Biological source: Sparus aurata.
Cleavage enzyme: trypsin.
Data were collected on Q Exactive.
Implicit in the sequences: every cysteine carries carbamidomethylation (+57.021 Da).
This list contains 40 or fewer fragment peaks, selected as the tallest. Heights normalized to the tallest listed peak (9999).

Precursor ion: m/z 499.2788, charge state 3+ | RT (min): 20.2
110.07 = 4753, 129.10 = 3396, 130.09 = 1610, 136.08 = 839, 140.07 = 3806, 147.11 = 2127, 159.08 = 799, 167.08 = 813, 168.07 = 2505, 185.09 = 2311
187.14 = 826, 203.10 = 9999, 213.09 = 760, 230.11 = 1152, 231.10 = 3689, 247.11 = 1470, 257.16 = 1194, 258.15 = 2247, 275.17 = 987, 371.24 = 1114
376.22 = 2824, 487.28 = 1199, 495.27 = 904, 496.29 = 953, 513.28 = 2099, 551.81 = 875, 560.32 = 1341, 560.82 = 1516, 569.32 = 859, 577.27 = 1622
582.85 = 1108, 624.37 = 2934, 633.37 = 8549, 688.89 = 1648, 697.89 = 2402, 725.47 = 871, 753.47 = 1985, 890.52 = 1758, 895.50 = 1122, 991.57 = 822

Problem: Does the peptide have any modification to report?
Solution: Negative.

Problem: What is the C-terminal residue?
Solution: K (lysine).

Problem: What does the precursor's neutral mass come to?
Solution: 1494.815 Da, the result of (m/z minus 1.00728) times 3.

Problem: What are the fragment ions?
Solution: 203.10 = a2; 633.37 = y11(2+); 110.07 = Imm-H; 231.10 = b2; 129.10 = y1-H2O; 624.37 = y11-H2O(2+); 376.22 = y3; 697.89 = y12(2+); 258.15 = y2-NH3; 147.11 = y1; 513.28 = y4; 688.89 = y12-H2O(2+); 130.09 = y1-NH3; 257.16 = y2-H2O; 230.11 = TQ internal; 895.50 = y8; 371.24 = TIR internal; 582.85 = y10(2+); 275.17 = y2; 495.27 = y4-H2O; 551.81 = b10-H2O(2+); 213.09 = b2-H2O

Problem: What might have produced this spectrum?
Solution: TETIRPATIHTQK 0.99

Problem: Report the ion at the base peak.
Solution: The ion at m/z 203.10 is a2, corresponding to the first 2 residues (TE), charge 1+, minus CO.

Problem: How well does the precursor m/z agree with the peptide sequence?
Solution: Error -0.6 ppm vs. calculated m/z 499.2791.

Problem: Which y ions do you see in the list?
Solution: y1, y2, y3, y4, y8, y10, y11 and y12.